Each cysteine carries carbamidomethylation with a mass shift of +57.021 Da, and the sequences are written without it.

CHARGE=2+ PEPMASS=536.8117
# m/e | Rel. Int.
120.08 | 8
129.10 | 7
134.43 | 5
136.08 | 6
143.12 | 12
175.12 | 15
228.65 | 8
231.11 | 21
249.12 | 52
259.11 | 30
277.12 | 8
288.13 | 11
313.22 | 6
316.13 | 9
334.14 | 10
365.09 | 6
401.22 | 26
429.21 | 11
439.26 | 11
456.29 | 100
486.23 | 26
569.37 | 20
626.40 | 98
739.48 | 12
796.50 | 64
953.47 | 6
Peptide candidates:
#1 EFGLGLPALR, probability 99%
Modified residues: none
Elemental formula: C50H81N13O13
Precursor mass error: +1.1 ppm
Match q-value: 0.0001
Ion assignments:
imm F	120.08
y1	175.12
a2	249.12
b2-H2O	259.11
b2	277.12
b3-H2O	316.13
b3	334.14
b4-H2O	429.21
y4-NH3	439.26
y4	456.29
b5-H2O	486.23
y5	569.37
y6	626.40
y7	739.48
y8	796.50

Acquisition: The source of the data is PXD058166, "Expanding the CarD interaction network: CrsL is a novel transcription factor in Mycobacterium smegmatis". The origin of the sample is Mycolicibacterium smegmatis. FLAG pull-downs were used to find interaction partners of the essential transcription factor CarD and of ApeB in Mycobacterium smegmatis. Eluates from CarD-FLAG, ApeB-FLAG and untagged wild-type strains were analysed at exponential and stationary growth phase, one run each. Experimental condition: material: cells; genotype: ApeB-FLAG; treatment: anhydrotetracycline induction; dose: 10 ng/mL anhydrotetracycline; time: stationary phase (24 h); medium: Middlebrook 7H9 with 0.2% glycerol and 0.05% Tween 80; extract: anti-FLAG immunoprecipitation eluate. Proteins were digested with trypsin. Measured on Orbitrap Fusion Lumos (HCD).